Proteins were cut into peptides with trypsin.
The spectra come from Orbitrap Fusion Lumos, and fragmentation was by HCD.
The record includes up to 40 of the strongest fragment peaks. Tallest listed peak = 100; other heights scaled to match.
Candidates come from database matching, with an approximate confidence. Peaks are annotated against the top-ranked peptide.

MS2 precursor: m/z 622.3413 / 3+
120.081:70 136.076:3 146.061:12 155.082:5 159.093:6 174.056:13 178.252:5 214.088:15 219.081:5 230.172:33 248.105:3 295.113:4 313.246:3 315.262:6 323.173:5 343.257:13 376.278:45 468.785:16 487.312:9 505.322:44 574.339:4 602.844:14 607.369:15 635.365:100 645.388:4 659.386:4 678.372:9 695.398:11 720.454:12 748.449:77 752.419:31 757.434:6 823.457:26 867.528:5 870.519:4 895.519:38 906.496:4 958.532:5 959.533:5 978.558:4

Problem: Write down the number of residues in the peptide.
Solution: The peptide is 11 residues long.

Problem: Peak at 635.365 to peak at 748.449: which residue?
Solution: Difference 113.084, in line with leucine or isoleucine (L/I) (residue mass 113.084).

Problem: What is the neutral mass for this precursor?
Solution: M = (m/z − 1.00728) × 3 = 1864.002 Da.

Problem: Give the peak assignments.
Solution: 120.081 (imm F), 136.076 (imm Y), 159.093 (imm W), 219.081 (internal M(ox)A), 230.172 (intact tag), 248.105 (internal GW(kyn)), 295.113 (internal FM(ox)), 315.262 (a1), 343.257 (b1), 376.278 (y1), 487.312 (y2-H2O), 505.322 (y2), 607.369 (a3), 635.365 (b3), 678.372 (y3-NH3), 695.398 (y3), 720.454 (a4), 748.449 (b4), 752.419 (y4), 823.457 (y5), 867.528 (a5), 895.519 (b5), 906.496 (y6-CH4SO), 978.558 (b6-CH4SO)

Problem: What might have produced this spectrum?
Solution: (tmt)-LYEIFM(ox)AGW(kyn)EK(tmt)
Est. probability: 90%
Alternatives: none

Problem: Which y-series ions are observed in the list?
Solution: y1, y2, y3, y4 and y5.

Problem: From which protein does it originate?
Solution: D-amino-acid transaminase (Dhaf_4429, B8FVN2), residues 278 to 288.

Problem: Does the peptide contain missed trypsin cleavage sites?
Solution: Count: 0.